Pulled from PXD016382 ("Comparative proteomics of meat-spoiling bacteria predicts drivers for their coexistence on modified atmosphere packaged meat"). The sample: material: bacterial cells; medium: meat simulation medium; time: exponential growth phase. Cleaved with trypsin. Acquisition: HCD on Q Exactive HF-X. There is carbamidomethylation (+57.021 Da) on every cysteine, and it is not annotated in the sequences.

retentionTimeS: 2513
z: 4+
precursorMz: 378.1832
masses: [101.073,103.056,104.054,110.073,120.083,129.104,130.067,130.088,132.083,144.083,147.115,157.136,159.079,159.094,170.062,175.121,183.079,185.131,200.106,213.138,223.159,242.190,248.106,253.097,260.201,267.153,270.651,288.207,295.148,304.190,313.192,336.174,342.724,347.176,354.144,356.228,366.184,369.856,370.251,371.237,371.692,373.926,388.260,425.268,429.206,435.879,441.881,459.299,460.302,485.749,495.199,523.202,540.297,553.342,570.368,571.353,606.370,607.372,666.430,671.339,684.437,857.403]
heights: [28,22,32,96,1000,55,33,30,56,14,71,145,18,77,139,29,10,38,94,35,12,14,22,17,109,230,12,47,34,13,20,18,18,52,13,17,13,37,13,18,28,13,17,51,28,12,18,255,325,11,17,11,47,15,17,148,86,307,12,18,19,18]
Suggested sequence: WTDHIDAMDHLR - highly likely, 90%
Elemental formula: C65H96N20O20S
Theoretical neutral mass: 1508.6830 Da
Mass error: +13.6 ppm
Intensity explained: 15%
Backbone bonds with an ion: 10 of 11
Species: Brochothrix thermosphacta
Observed mass: 1508.704 Da
Identified fragments: 175.121 y_1; 288.207 y_2; 425.268 y_3; 213.138 y_3++; 540.297 y_4; 270.651 y_4++; 671.339 y_5; 336.174 y_5++; 371.692 y_6++; 857.403 y_7; 429.206 y_7++; 485.749 y_8++; 369.856 y_9+++; 441.881 y_11+++; 373.926 p-NH3++++; 104.054 Imm-M; 110.073 Imm-H; 159.094 Imm-W